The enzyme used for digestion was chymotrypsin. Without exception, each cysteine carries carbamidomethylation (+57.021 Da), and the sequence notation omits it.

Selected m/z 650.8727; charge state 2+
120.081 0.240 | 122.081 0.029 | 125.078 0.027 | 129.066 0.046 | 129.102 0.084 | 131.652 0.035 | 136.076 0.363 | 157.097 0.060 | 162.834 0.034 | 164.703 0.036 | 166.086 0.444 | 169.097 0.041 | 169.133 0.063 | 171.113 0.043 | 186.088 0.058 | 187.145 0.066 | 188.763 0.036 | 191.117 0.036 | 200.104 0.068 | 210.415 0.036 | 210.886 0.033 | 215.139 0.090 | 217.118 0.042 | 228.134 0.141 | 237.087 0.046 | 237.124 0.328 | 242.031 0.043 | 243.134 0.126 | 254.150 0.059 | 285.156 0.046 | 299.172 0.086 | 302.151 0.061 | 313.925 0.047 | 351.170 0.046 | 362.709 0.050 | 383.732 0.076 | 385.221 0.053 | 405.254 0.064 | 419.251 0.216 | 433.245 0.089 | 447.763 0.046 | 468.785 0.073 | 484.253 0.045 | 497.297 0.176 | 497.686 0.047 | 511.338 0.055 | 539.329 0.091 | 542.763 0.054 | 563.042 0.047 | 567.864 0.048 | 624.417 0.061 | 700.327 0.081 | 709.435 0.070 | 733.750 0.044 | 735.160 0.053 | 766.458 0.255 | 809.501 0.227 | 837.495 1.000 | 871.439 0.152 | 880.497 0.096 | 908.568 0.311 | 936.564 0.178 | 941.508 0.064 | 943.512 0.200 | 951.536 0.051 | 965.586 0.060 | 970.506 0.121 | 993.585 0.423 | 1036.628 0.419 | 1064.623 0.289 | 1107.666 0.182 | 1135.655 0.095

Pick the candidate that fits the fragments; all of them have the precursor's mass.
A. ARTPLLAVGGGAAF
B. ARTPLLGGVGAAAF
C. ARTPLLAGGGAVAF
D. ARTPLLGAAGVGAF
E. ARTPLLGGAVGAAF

E. The number of matched b and y ions is 9 for A, 10 for B, 8 for C, 6 for D and 14 for E.

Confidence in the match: confident, 99%
Interpreted peaks:
immonium F 120.081
int. GA 129.066
int. VG-28 129.102
int. VG 157.097
y1 166.086
int. LG 171.113
int. GGA 186.088
int. GAA 200.104
int. LGG 228.134
y2 237.124
int. GGAV 285.156
int. LGGA 299.172
b8(2+) 383.732
b9(2+) 419.251
b10(2+) 468.785
b11(2+) 497.297
a5 511.338
b5 539.329
b7 709.435
b8 766.458
a9 809.501
b9 837.495
a10 908.568
b10 936.564
a11 965.586
b11 993.585
a12 1036.628
b12 1064.623
a13 1107.666
b13 1135.655